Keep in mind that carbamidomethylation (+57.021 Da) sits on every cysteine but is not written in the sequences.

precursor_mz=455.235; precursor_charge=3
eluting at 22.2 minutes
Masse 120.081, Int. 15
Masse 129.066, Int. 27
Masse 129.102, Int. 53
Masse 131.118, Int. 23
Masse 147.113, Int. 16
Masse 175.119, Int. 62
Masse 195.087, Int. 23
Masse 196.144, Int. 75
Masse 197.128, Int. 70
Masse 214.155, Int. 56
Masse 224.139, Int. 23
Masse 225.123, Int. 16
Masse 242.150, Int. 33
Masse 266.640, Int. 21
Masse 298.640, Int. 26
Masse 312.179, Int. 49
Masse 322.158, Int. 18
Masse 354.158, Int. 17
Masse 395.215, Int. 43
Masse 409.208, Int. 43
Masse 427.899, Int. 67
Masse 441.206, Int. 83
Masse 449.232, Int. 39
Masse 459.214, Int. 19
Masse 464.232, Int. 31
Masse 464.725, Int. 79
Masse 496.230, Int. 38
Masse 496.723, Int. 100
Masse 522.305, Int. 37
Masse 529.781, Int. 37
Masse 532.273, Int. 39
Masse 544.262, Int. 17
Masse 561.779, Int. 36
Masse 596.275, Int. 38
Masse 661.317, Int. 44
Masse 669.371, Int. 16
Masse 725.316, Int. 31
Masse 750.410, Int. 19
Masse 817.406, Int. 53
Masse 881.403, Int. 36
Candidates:
  QILQGVEHM[Oxidation]HR	very high
Chemical formula: C57H94N20O17S
Calculated mass: 1362.6827 Da
Bonds covered: 7 of 10
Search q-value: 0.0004
Precursor neutral mass: 1362.683 Da
Stretches of unproven order: Q1-I2, L3-Q4, G5-V6
Fragment matches:
Masse 120.081, Int. 15 unknown
Masse 129.066, Int. 27 unknown
Masse 129.102, Int. 53 unknown
Masse 131.118, Int. 23 unknown
Masse 147.113, Int. 16 unknown
Masse 175.119, Int. 62 y1+
Masse 195.087, Int. 23 unknown
Masse 196.144, Int. 75 unknown
Masse 197.128, Int. 70 unknown
Masse 214.155, Int. 56 a2+
Masse 224.139, Int. 23 b2-H2O+
Masse 225.123, Int. 16 b2-NH3+
Masse 242.150, Int. 33 b2+
Masse 266.640, Int. 21 y4-CH4SO++
Masse 298.640, Int. 26 y4++
Masse 312.179, Int. 49 y2+
Masse 322.158, Int. 18 unknown
Masse 354.158, Int. 17 y5-H2O++
Masse 395.215, Int. 43 y3-CH4SO+
Masse 409.208, Int. 43 y7-CH4SO++
Masse 427.899, Int. 67 unknown
Masse 441.206, Int. 83 y7++
Masse 449.232, Int. 39 prec-H2O+++
Masse 459.214, Int. 19 y3+
Masse 464.232, Int. 31 unknown
Masse 464.725, Int. 79 unknown
Masse 496.230, Int. 38 y8-H2O++
Masse 496.723, Int. 100 y8-NH3++
Masse 522.305, Int. 37 b5-H2O+
Masse 529.781, Int. 37 y9-CH4SO++
Masse 532.273, Int. 39 y4-CH4SO+
Masse 544.262, Int. 17 unknown
Masse 561.779, Int. 36 y9++
Masse 596.275, Int. 38 y4+
Masse 661.317, Int. 44 y5-CH4SO+
Masse 669.371, Int. 16 unknown
Masse 725.316, Int. 31 y5+
Masse 750.410, Int. 19 b7-H2O+
Masse 817.406, Int. 53 y7-CH4SO+
Masse 881.403, Int. 36 y7+

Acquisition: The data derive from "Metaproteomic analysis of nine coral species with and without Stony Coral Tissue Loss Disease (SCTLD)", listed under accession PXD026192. The proteins were cleaved with trypsin. Instrument: Orbitrap Fusion Lumos.